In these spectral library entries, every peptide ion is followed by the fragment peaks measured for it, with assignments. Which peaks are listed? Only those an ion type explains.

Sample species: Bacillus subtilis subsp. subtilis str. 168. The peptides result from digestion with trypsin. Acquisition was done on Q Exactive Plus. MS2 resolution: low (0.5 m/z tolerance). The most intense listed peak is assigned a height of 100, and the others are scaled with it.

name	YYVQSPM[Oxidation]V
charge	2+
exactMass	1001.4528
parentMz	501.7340
Product m/z	relative abundance	Ion
265.09	4	y2
299.02	7	a2
326.99	25	b2
362.28	40	y3
425.92	19	b3
449.22	100	y4
554.13	70	b4
577.17	13	y5
623.34	6	b5-H2O
641.18	27	b5
658.27	5	y6-H2O
676.41	4	y6
885.36	13	b7
Confidence: high

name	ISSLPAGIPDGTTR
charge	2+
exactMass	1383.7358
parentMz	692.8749
Product m/z	relative abundance	Ion
270.07	4	b3-H2O
373.22	5	a4
383.11	8	b4-H2O
401.21	3	b4
492.96	24	y10 2+
549.29	8	y5
583.82	5	y12-H2O 2+
592.76	4	y12 2+
646.38	76	y6
647.35	13	y6 isotope
739.43	12	b8
740.42	3	b8 isotope
816.42	15	y8
817.48	3	y8 isotope
887.60	3	y9
984.51	100	y10
985.60	25	y10 isotope
Confidence: high